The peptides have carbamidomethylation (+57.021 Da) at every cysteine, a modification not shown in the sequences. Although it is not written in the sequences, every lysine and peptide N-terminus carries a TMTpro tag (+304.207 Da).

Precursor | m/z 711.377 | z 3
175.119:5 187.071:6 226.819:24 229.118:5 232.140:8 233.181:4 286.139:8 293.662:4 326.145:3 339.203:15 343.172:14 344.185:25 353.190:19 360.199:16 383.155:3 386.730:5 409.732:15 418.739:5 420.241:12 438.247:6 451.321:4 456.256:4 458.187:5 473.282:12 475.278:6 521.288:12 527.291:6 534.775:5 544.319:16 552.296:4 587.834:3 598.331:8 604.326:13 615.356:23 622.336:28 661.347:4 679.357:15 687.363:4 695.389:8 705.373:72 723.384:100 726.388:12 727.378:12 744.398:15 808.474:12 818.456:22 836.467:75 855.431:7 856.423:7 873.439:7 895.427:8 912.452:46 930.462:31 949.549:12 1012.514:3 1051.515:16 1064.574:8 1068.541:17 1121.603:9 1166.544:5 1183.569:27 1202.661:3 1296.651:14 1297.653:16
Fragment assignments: none made
Shortlist: no confident match
Measured neutral mass: 2131.109 Da

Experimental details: Proteins were digested with trypsin. The mass spectrometer was Orbitrap Fusion Lumos.